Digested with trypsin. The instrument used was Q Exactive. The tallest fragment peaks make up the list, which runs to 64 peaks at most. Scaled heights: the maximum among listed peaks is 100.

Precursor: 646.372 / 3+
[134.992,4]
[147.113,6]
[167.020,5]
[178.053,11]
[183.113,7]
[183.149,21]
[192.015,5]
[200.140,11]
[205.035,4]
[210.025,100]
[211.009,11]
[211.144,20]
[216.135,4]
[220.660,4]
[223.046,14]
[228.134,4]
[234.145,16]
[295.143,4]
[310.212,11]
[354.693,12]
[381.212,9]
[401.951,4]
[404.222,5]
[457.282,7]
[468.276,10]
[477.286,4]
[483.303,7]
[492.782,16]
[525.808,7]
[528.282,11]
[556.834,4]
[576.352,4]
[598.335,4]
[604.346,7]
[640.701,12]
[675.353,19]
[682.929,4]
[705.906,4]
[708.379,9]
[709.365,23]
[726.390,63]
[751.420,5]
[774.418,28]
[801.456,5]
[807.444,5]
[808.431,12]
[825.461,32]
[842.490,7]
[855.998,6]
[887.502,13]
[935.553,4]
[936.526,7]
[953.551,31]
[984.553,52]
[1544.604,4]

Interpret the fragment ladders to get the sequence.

Precursor record: m/z 646.372 | charge 3+ | neutral mass 1936.094 Da.

y ladder as read from the C-terminus, with water plus a proton (19.018) as the base:
y1 147.113: +128.095 = K
y2 234.145: +87.032 = S
y3 381.212: +147.067 = F
y4 528.282: +147.070 = F
y5 675.353: +147.071 = F
y6 774.418: +99.065 = V
y7 887.502: +113.084 = L/I
y8 984.553: +97.051 = P
From the last y ion to the whole peptide (MH+): 952.55 = a gap (residues unknown)

Take a proton (1.007) as the start and read the b series from the N-terminus:
b2 228.134: +227.127 = a gap consistent with A + R, or L/I + N, or Q + V
b4 483.303: +255.169 = a gap consistent with R + V
b6 726.390: +243.087 = a gap consistent with D + Q, or E + N, or G + W
b7 825.461: +99.071 = V
b8 953.551: +128.090 = K

Together the steps give <227.127><255.169><243.087>VKPLVFFFSK, with each open stretch written as its mass. Each L may be isoleucine.

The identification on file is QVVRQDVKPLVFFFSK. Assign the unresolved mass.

QV accounts for the 227.127 gap (calc. 227.127).
VR accounts for the 255.169 gap (calc. 255.170).
QD accounts for the 243.087 gap (calc. 243.086).
Peptide mass: 1936.093 Da (calculated).

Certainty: 0.99
What each peak is: y1 at 147.113 | int(PL-CO) at 183.149 | a2 at 200.140 | int(PL) at 211.144 | y2-H2O at 216.135 | b2 at 228.134 | y2 at 234.145 | int(FF) at 295.143 | int(PLV) at 310.212 | b6-H2O^2 at 354.693 | y3 at 381.212 | b7-H2O^2 at 404.222 | int(PLVF) at 457.282 | b8-H2O^2 at 468.276 | b8^2 at 477.286 | b4 at 483.303 | y8^2 at 492.782 | b9^2 at 525.808 | y4 at 528.282 | y9^2 at 556.834 | int(PLVFF) at 604.346 | parent-NH3^3 at 640.701 | y5 at 675.353 | b6-H2O at 708.379 | b6-NH3 at 709.365 | b6 at 726.390 | int(PLVFFF) at 751.420 | y6 at 774.418 | b7-H2O at 807.444 | b7-NH3 at 808.431 | b7 at 825.461 | y7 at 887.502 | b8-H2O at 935.553 | b8-NH3 at 936.526 | b8 at 953.551 | y8 at 984.553